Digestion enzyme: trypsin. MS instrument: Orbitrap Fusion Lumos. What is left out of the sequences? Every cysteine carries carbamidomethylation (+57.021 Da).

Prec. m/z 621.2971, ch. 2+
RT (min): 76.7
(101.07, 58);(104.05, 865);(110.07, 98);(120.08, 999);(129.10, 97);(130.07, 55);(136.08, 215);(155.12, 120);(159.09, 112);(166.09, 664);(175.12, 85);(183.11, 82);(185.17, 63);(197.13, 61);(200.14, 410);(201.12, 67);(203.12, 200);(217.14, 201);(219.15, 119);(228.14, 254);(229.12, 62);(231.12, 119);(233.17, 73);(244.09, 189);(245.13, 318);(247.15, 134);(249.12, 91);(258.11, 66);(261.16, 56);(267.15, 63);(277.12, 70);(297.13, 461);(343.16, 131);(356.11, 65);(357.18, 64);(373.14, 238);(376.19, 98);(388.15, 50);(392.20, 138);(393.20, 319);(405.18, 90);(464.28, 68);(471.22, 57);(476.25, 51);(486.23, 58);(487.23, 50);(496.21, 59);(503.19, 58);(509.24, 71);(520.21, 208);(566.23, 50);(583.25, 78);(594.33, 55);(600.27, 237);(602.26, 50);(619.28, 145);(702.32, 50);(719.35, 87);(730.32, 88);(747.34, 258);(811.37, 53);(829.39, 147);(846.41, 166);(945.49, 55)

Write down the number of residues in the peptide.
10 residues long.

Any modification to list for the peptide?
The answer is no.

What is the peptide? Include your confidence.
1. NIDQEFVVMF, probability 0.99

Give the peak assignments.
y1 = 166.09, y2 = 297.13, b2 = 228.14, b3 = 343.16, b4 = 471.22, b5 = 600.27, b6 = 747.34, b7 = 846.41, b8 = 945.49, b5-NH3 = 583.25, b6-NH3 = 730.32, b7-NH3 = 829.39, a2 = 200.14, internal ID-CO = 201.12, internal VM-CO = 203.12, internal FV-CO = 219.15, internal ID = 229.12, internal VM = 231.12, internal DQ = 244.09, internal FV = 247.15, internal EF-CO = 249.12, internal QE = 258.11, internal EF = 277.12, internal IDQ = 357.18, internal DQE = 373.14, internal EFV = 376.19, internal QEF = 405.18, internal DQEF = 520.21, imm(Q) = 101.07, imm(M) = 104.05, imm(F) = 120.08

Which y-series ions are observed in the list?
y1 and y2.

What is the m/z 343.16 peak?
Ion b3 is the peak at m/z 343.16: the first 3 residues (NID), charge 1+.

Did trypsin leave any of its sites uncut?
It has none.